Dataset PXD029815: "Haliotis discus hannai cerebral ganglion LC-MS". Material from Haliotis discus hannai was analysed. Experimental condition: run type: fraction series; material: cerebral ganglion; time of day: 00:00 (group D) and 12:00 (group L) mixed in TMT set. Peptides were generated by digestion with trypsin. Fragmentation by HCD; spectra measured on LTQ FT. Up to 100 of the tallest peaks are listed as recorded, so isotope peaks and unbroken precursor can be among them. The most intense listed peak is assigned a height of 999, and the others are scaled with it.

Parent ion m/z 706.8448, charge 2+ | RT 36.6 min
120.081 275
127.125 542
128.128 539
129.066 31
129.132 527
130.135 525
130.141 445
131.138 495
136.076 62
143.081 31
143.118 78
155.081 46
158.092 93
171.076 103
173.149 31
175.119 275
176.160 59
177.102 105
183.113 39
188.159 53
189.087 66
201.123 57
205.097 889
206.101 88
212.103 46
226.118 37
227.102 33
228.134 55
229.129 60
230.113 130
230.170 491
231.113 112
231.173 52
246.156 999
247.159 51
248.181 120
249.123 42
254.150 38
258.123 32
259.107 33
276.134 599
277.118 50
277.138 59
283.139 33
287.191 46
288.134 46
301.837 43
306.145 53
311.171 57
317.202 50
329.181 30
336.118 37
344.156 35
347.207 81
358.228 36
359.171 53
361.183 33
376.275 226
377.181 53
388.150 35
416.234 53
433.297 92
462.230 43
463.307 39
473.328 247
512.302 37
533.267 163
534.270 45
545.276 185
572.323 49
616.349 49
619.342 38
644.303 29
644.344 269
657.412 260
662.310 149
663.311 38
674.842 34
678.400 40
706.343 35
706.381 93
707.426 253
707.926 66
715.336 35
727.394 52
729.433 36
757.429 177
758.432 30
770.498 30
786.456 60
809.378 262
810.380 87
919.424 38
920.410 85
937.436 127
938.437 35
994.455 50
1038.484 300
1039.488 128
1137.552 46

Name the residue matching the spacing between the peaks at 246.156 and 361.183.
Between the peaks lies a gap of 115.027, matching aspartate (D), for which the residue mass is 115.027.

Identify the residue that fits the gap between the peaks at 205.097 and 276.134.
The gap comes to 71.037. The residue that fits is alanine (A), residue mass 71.037.

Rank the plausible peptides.
FGAVTQFEATDAR
Estimated probability: 0.99

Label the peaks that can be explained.
175.119 y1+, 246.156 y2+, 361.183 y3+, 462.230 y4+, 533.267 y5+, 662.310 y6+, 809.378 y7+, 937.436 y8+, 1038.484 y9+, 1137.552 y10+, 205.097 b2+, 276.134 b3+, 158.092 y1-NH3+, 229.129 y2-NH3+, 344.156 y3-NH3+, 644.303 y6-H2O+, 919.424 y8-H2O+, 920.410 y8-NH3+, 258.123 b3-H2O+, 177.102 a2+, 129.066 int. GA, 183.113 int. VT-H2O, 201.123 int. VT, 212.103 int. TQ-H2O, 228.134 int. GAV, 230.113 int. TQ, 249.123 int. FE-CO, 259.107 int. FE-H2O, 277.118 int. FE, 311.171 int. VTQ-H2O, 329.181 int. VTQ, 359.171 int. TQF-H2O, 377.181 int. TQF, 120.081 imm F, 127.125 reporter, 128.128 reporter, 129.132 reporter, 130.135 reporter, 130.141 reporter, 131.138 reporter, 206.101 b2+ 13C, 247.159 y2+ 13C, 277.138 b3+ 13C, 534.270 y5+ 13C, 663.311 y6+ 13C, 810.380 y7+ 13C, 938.437 y8+ 13C, 1039.488 y9+ 13C

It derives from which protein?
Aminopeptidase (A0A1I9W307), residues 127 to 139.

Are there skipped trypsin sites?
There are none.

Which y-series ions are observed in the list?
y1, y2, y3, y4, y5, y6, y7, y8, y9 and y10.

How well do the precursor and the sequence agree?
The error is +1.3 ppm relative to the theoretical m/z of 706.8439.